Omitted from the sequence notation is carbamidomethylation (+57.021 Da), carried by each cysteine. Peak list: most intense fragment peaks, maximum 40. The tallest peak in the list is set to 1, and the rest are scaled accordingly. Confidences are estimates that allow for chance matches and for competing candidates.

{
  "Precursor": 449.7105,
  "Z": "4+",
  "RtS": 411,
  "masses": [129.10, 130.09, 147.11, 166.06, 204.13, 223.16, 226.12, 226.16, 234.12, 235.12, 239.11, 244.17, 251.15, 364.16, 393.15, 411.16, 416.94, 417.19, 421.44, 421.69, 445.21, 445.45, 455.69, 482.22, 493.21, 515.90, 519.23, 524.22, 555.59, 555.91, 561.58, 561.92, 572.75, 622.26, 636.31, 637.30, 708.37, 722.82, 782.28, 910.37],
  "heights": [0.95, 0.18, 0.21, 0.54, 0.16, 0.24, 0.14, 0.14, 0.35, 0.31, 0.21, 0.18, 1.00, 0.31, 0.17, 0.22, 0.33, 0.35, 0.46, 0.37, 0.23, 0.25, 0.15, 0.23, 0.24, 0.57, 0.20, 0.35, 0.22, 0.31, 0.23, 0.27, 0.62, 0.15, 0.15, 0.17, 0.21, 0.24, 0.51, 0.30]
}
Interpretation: IHTGDKPHKCEECGK - 0.99
Mods: only the fixed ones; Molecular formula: C73H118N24O25S2; Intensity explained: 73%; Source protein: Zinc finger protein 189 (ZNF189, O75820); Taxon: Homo sapiens; Neutral mass: 1794.813 Da; Order not shown by the fragments: G4-K6
Peak annotations:
y1-H2O	129.10
y1-NH3	130.09
y1	147.11
y2	204.13
a2	223.16
internal KP	226.16
internal PH	235.12
internal HT	239.11
b2	251.15
y3	364.16
internal HTGD	411.16
y14^4	421.44
y14^4 iso1	421.69
parent-H2O^4	445.21
parent-NH3^4	445.45
y7^2	455.69
y12^3	482.22
y4	493.21
y13^3	515.90
y8^2	524.22
y14^3	561.58
y14^3 iso1	561.92
y9^2	572.75
y5	622.26
y12^2	722.82
y6	782.28
y7	910.37

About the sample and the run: Species: Homo sapiens. Conditions of this sample: strain: U2OS; treatment: hydroxyurea; time: 2 h; extract: His10-SUMO-2 conjugate purification (denaturing). The digesting enzyme was trypsin. Fragmentation technique: HCD.